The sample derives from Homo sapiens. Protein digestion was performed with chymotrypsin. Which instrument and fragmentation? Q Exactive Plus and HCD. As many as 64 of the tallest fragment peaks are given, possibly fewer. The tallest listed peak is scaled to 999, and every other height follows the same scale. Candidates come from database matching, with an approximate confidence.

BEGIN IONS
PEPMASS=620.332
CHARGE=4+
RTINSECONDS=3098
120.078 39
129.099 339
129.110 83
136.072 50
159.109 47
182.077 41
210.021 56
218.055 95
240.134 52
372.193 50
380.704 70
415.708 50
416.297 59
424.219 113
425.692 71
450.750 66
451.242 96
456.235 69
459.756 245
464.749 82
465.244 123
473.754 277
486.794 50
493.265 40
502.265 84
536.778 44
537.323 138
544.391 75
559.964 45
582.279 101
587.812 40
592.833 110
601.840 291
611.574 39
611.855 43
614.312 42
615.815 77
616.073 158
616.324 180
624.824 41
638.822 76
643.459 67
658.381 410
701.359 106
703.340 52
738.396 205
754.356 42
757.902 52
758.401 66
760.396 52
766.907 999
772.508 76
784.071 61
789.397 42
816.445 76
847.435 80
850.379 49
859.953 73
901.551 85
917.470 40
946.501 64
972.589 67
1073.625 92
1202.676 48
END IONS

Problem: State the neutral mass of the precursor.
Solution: The value is 2477.299 Da, the product of (m/z − 1.00728) and 4.

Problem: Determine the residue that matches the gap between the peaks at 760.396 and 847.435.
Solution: The spacing of 87.039 matches serine (S), whose residue mass is 87.032.

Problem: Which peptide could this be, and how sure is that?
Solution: KKKMEDSVGC[Carbamidomethyl]LETAEEVKRKL (99%)

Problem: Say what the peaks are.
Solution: 372.193 is b6-NH3++, 380.704 is b6++, 415.708 is b7-NH3++, 416.297 is y3, 424.219 is b7++, 464.749 is b8-H2O++, 465.244 is b8-NH3++, 473.754 is b8++, 486.794 is y8++, 493.265 is b9-H2O++, 502.265 is b9++, 537.323 is y9++, 544.391 is y4, 582.279 is b10++, 592.833 is y10-H2O++, 601.840 is y10++, 616.073 is prec-NH3++++, 616.324 is prec-NH3++++ isotope, 638.822 is b11++, 643.459 is y5, 658.381 is y11++, 703.340 is b12++, 738.396 is y12++, 757.902 is y13-H2O++, 758.401 is y13-NH3++, 760.396 is b6, 766.907 is y13++, 772.508 is y6, 784.071 is y20+++, 816.445 is y14++, 847.435 is b7, 859.953 is y15++, 901.551 is y7, 917.470 is y16++, 946.501 is b8, 972.589 is y8, 1073.625 is y9, 1202.676 is y10

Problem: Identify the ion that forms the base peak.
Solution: m/z 766.907 corresponds to y13++, i.e. the last 13 residues (GCLETAEEVKRKL), charge 2+.

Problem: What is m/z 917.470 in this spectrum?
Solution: The peak at m/z 917.470 is y16++: the last 16 residues (DSVGCLETAEEVKRKL), charge 2+.

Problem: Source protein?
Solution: Myosin-9 (MYH9, P35579), residues 1370 to 1390.

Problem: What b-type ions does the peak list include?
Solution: b6, b7, b8, b9, b10, b11 and b12.